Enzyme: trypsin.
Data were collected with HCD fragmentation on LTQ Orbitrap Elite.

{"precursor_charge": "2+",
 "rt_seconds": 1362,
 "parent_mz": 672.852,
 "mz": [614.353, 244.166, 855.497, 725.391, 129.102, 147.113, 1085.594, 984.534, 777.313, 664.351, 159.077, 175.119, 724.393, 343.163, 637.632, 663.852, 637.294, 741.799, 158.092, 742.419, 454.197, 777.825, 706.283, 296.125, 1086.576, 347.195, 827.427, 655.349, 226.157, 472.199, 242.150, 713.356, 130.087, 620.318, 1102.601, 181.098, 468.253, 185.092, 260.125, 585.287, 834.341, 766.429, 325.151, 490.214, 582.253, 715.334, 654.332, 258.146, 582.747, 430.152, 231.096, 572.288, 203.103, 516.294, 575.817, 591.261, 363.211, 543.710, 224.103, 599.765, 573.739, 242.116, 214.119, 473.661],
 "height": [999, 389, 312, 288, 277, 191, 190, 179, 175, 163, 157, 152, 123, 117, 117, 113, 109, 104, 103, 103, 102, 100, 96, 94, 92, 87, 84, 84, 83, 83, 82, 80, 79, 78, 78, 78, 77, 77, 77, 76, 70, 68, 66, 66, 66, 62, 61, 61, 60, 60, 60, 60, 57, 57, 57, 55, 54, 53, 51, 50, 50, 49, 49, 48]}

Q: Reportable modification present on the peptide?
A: The answer is no.

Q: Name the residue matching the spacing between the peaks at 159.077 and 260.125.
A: Gap: 101.048 | Match: threonine (T) | Residue mass: 101.048

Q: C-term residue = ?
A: That is lysine (K).

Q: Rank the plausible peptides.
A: {"TGTTELQPGLAEK": 0.99}

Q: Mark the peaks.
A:
- y1-H2O, 129.102
- y1-NH3, 130.087
- y1, 147.113
- b2, 159.077
- int TT-H2O, 185.092
- int TT, 203.103
- int TE, 231.096
- b3-H2O, 242.116
- int LQ, 242.150
- y2-H2O, 258.146
- b3, 260.125
- b4-H2O, 343.163
- y3, 347.195
- b5-H2O, 472.199
- b5, 490.214
- b6-H2O, 585.287
- y6, 614.353
- precursor-H2O 2+, 663.852
- precursor-NH3 2+, 664.351
- b7-H2O, 713.356
- y7-H2O, 724.393
- y7-NH3, 725.391
- y7, 742.419
- y8, 855.497
- y9, 984.534
- y10, 1085.594

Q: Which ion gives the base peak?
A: It is y6 at m/z 614.353: the last 6 residues (PGLAEK), charge 1+.

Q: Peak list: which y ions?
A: y1, y3, y6, y7, y8, y9 and y10.